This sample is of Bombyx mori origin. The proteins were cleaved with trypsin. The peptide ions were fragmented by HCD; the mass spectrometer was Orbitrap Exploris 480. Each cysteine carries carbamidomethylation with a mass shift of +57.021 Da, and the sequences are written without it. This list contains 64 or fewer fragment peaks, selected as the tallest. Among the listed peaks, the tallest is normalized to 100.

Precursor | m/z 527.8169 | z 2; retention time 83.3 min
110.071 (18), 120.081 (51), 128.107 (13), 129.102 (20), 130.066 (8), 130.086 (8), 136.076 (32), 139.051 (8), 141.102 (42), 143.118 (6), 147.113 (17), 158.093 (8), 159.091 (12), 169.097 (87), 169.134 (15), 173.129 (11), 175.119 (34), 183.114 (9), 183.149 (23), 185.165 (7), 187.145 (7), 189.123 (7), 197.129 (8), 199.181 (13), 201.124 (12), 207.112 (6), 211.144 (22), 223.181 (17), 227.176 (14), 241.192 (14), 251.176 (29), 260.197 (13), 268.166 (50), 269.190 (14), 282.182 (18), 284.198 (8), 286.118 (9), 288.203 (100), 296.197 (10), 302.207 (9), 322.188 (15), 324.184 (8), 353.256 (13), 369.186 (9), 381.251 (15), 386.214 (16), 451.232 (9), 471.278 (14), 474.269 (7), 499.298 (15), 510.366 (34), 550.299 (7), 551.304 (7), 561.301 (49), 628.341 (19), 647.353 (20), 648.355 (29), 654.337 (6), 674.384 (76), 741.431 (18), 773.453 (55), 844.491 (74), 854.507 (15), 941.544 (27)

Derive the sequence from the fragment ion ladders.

The precursor's neutral mass is 1053.619 Da, given m/z 527.8169 and charge 2+.

The y series is read from the C-terminus and starts from water plus a proton (19.018):
y1 175.119: +156.101 = R
y2 288.203: +113.084 = L/I
y ion 474.269: +186.066 = perhaps W, or A + D, or E + G (order unknown)
y ion 561.301: +87.032 = S
y ion 674.384: +113.083 = L/I
y ion 773.453: +99.069 = V
y ion 844.491: +71.038 = A
y ion 941.544: +97.053 = P
From the last y ion to the intact peptide (MH+): 113.08 = L/I

b series, reading in from the N-terminus, initial value a proton (1.007):
b2 211.144: +210.137 = perhaps L/I + P (order unknown)
b3 282.182: +71.038 = A
b4 381.251: +99.069 = V

That gives LPAVLS[186.066 Da]LR; these steps do not settle the rest. I and L are not distinguished.

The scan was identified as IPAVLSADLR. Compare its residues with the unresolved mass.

AD weighs 186.064, for the gap of 186.066.
The peptide's calculated mass is 1053.618 Da.

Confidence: 99%
Interpreted peaks: 288.203 y2; 674.384 y6; 844.491 y8; 773.453 y7; 268.166 internal-PAV; 561.301 y5; 175.119 y1; 941.544 y9; 183.149 a2; 211.144 b2; 282.182 b3; 381.251 b4; 471.278 y9^2+; 353.256 a4; 284.198 internal-AVL; 158.093 y1-NH3; 474.269 y4